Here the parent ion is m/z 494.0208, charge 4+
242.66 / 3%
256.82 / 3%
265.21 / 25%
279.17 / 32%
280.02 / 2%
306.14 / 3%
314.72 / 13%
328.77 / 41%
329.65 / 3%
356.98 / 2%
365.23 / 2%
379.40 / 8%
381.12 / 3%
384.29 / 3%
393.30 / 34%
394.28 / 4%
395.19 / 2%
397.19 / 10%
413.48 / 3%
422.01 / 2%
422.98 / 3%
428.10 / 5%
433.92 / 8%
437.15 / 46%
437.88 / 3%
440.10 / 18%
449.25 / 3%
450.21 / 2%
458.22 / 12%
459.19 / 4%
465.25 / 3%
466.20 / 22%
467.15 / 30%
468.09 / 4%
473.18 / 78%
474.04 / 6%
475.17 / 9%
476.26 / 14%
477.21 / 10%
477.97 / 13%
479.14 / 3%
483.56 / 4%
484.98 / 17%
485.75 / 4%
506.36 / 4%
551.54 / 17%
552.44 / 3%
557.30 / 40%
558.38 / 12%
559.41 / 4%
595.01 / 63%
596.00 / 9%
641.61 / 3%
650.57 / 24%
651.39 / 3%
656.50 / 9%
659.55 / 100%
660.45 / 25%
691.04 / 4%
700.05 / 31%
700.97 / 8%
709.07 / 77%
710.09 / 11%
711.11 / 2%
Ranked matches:
#1 TKEVVVESFELDHTIVK - 99%
Molecular formula: C89H145N21O29
Precursor mass error: +1.2 ppm
Explained intensity: 65%
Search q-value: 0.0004
From protein: S-ribosylhomocysteine lyase (luxS, P65332)
Position in protein: 2-18
Stretches of unproven order: T1-V4, E10-K17
Interpreted peaks:
b5^2+ 279.17
b6^2+ 328.77
b7^2+ 393.30
y10^3+ 397.19
b8^2+ 437.15
y11^3+ or b4-18 440.10
b4 458.22
b4 iso1 459.19
y12^3+ 473.18
y8^2+ 477.97
y9^2+ 551.54
b5 557.30
b5 iso1 558.38
y10^2+ 595.01
y11-18^2+ 650.57
b6 656.50
y11^2+ 659.55
y12^2+ 709.07

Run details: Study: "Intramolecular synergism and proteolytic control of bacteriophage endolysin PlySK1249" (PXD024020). Species listed for the study: Streptococcus agalactiae FSL S3-026 and Streptococcus dysgalactiae subsp. equisimilis SK1249. Protein cleavage by trypsin. Low-resolution MS/MS; allow 0.5 m/z on fragment masses.